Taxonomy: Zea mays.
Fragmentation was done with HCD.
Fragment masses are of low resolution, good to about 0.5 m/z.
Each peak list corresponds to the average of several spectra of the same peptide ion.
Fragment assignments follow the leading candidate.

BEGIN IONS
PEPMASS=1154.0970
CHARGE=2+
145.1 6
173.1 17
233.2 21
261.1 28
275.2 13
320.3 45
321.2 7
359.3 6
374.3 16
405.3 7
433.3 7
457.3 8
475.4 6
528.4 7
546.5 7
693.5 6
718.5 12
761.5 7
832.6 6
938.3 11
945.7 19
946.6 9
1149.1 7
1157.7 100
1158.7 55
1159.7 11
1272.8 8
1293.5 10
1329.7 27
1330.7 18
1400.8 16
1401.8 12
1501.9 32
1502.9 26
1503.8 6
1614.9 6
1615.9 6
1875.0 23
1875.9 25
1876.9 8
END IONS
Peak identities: 359.3 y3, 761.5 y7, 832.6 y8, 945.7 y9, 1157.7 y11, 1272.8 y12, 1329.7 y13, 1400.8 y14, 1501.9 y15, 1614.9 y16, 1875.0 y18, 938.3 y18(2+), 173.1 b2, 320.3 b3, 433.3 b4, 693.5 b6, 145.1 a2, 405.3 a4, 946.6 y9+i, 1158.7 y11+i, 1330.7 y13+i, 1401.8 y14+i, 1502.9 y15+i, 1615.9 y16+i, 1875.9 y18+i
Call: TAFIPYITAGDPDLATTAEALR (prob. 0.99)
Chemical formula: C104H163N25O34
Calculated mass: 2306.1794 Da
Explained intensity: 75%
Bonds covered: 13 of 21
From protein: Indole-3-glycerol phosphate lyase, chloroplastic (BX1, P42390)
Residues: 103-124
Taxon: Zea mays